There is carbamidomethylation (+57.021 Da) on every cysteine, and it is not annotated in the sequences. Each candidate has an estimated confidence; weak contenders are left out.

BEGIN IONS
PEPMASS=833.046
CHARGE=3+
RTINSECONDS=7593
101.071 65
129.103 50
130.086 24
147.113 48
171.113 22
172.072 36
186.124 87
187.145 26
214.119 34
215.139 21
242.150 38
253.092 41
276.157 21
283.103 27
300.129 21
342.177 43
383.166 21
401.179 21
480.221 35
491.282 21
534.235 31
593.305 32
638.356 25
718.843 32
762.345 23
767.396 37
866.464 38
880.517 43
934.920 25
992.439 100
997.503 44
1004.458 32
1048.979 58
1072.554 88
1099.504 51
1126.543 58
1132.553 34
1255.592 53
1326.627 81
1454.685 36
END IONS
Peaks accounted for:
m/z 147.113: y1
m/z 276.157: y2
m/z 534.235: y4
m/z 1004.458: y8
m/z 1132.553: y9
m/z 934.920: y15++
m/z 992.439: y16++
m/z 1048.979: y17++
m/z 1099.504: y18++
m/z 172.072: b2
m/z 300.129: b3
m/z 401.179: b4
m/z 129.103: y1-H2O
m/z 130.086: y1-NH3
m/z 283.103: b3-NH3
m/z 383.166: b4-H2O
m/z 342.177: NNI internal
m/z 101.071: imm. Q
Possible identities:
#1 GNQTIDEEYDSIKNNIEEEEK (prob. 99%)
Elemental formula: C103H161N27O45; Matched intensity: 44%; Protein match: Proton myo-inositol cotransporter (SLC2A13, Q96QE2); Protein's organism: Homo sapiens; Neutral mass: 2496.116 Da

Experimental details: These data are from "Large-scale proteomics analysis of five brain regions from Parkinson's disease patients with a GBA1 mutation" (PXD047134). The sample under study is from Homo sapiens. The sample: material: brain tissue; clinical group: idiopathic Parkinson's disease. Digestion: trypsin. Recorded with HCD fragmentation (instrument: Q Exactive HF).